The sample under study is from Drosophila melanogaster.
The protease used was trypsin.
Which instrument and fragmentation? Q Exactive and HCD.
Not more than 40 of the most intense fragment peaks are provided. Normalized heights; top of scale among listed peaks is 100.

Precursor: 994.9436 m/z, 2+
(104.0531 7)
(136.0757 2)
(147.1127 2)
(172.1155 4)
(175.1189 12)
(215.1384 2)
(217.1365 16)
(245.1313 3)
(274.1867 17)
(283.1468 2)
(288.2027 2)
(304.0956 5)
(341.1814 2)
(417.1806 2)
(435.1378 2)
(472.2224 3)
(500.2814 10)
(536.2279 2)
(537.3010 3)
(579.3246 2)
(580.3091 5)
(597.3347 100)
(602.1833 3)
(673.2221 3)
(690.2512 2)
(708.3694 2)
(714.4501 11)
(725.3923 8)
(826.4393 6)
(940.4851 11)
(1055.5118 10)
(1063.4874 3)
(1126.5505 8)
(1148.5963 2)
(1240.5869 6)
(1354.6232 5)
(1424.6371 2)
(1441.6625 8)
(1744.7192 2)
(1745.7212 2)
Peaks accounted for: y1 (175.1189), y2 (274.1867), y4 (500.2814), y5 (597.3347), y6 (725.3923), y7 (826.4393), y8 (940.4851), y9 (1055.5118), y10 (1126.5505), y11 (1240.5869), y12 (1354.6232), y13 (1441.6625), b2 (245.1313), b4 (417.1806), y5-H2O (579.3246), y5-NH3 (580.3091), y6-NH3 (708.3694), y13-NH3 (1424.6371), a2 (217.1365), int N(+0.98)GM (304.0956), immonium M (104.0531)
Best match: MLN(+0.98)GMSNNADNTQPPEVR
Posterior probability: 0.98
Mass error: -0.1 ppm
Share of listed intensity explained: 82%
Bond coverage: 14 of 17
Order taken from the database: M1-L2, N3-G4, P15-E16